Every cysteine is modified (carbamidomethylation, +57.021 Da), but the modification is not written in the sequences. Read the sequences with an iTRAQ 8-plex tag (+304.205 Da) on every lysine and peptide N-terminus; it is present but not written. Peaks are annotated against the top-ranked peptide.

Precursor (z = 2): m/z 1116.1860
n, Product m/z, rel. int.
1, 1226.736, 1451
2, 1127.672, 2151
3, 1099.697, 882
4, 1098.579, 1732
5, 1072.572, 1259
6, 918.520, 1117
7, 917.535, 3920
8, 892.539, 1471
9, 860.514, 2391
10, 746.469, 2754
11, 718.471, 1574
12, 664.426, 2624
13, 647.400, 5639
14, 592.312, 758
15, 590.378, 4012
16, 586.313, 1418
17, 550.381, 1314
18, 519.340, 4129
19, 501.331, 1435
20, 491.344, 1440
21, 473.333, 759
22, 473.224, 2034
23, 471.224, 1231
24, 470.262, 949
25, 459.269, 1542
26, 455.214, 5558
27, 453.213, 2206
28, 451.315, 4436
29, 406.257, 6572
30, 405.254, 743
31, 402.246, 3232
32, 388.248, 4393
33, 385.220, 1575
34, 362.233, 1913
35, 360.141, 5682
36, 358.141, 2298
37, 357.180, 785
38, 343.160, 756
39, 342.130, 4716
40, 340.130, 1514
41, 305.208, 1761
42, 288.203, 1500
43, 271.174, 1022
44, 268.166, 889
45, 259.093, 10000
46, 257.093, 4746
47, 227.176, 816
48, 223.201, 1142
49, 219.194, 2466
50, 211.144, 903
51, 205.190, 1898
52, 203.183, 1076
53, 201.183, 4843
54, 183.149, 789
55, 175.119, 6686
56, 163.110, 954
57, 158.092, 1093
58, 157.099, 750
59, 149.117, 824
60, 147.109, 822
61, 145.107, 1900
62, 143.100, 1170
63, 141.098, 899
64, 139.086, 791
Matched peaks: y1 +K (451.315), y2 +V (550.381), y3 +N (664.426), y5 +LD (892.539), b1 +T (406.257), b2 +I (519.340), b3 +A (590.378), b4 +G (647.400), b5 +V (746.469), b6 +N (860.514), b7 +G (917.535), b9 +PL (1127.672), b10 +V (1226.736), b2-H2O (501.331), a2 (491.344), a5 (718.471), internal-GPL (268.166), internal-LDN (343.160)
Sequence: TIAGVNGPLVILDNVK
Posterior probability: 99%
Modified residues: only the fixed ones
Formula: C87[13C]14H175N25[15N]2O28
Theoretical neutral mass: 2230.3510 Da
Share of listed intensity explained: 34%
Bond coverage: 13 of 15
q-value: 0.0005
Protein's organism: Phaeodactylum tricornutum
Measured neutral mass: 2230.357 Da

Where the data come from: Organism(s): Phaeodactylum tricornutum. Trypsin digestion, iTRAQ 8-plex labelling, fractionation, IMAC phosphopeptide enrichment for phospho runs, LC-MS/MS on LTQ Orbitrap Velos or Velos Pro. Conditions of this sample: material: cells. Digestion was done with trypsin. These spectra were measured on LTQ Orbitrap Velos.